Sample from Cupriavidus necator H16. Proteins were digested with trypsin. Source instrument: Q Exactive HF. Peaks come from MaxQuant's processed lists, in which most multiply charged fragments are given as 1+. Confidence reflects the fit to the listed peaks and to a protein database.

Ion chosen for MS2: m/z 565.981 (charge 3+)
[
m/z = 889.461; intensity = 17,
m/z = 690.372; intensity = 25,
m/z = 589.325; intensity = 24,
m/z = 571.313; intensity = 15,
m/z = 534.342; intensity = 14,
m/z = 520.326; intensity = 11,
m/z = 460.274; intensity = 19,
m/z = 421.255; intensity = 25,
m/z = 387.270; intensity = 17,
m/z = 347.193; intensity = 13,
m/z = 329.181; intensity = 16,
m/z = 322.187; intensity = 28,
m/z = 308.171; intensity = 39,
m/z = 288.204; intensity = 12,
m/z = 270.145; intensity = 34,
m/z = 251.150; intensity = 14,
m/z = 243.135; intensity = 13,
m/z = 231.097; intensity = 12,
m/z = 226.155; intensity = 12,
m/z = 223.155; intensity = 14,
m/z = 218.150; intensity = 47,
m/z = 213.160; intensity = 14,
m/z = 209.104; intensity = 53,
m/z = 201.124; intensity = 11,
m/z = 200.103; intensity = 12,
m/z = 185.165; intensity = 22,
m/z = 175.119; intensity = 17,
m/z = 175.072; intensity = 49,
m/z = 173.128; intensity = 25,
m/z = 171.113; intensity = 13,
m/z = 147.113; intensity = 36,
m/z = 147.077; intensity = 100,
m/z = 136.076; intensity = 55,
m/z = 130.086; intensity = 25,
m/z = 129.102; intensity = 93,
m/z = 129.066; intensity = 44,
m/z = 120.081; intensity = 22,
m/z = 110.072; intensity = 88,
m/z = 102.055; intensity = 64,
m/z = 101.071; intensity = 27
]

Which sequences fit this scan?
SSLVAHLVAQTQ(+0.98)LEAK, 0.95

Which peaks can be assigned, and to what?
mz,ion
101.071,Q immonium
102.055,E immonium
110.072,H immonium
129.102,y1-H2O
130.086,y1-NH3
147.077,a2
147.113,y1
171.113,internal VA
175.072,b2
185.165,internal LV-CO
200.103,internal AQ
201.124,y2-NH3
209.104,internal AH
213.160,internal LV
218.150,y2
223.155,internal HL-CO
231.097,internal TQ(+0.98)
243.135,internal Q(+0.98)L
251.150,internal HL
270.145,b3-H2O
308.171,internal VAH
322.187,internal AHL
329.181,y3-H2O
347.193,y3
421.255,internal LVAH
460.274,y4
571.313,y5-H2O
589.325,y5
690.372,y6
889.461,y8

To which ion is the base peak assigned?
The signal at m/z 147.077 corresponds to a2, namely the first 2 residues (SS), charge 1+, minus CO.

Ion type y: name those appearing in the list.
y1, y2, y3, y4, y5, y6 and y8.

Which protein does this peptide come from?
DNA-binding protein (H16_B1248, Q0K1T6), residues 58 to 73.

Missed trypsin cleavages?
There are none.